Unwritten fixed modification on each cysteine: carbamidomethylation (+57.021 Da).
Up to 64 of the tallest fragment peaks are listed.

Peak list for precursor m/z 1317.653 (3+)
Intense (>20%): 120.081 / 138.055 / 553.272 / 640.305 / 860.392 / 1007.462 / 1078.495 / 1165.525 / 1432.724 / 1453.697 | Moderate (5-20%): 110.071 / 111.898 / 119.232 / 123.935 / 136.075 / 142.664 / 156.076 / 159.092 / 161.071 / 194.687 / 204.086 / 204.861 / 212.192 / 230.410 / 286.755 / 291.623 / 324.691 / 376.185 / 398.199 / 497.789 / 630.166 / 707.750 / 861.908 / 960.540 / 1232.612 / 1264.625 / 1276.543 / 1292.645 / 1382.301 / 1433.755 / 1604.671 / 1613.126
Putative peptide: TGYTQASQNIRIVGAEVAYFVEFLQSAFGYSPSNVH
Probability correct: 60%
Other contenders: none in contention
Measured neutral mass: 3949.937 Da
Fragment matches:
110.071,immonium H
120.081,immonium F
136.075,immonium Y
156.076,y1+
376.185,internal FVE
553.272,y5+
640.305,y6+
860.392,y8+
1007.462,y9+
1078.495,y10+
1165.525,y11+
1264.625,b23-NH3++

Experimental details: The sample analysed here came from Homo sapiens. Which fragmentation method? HCD.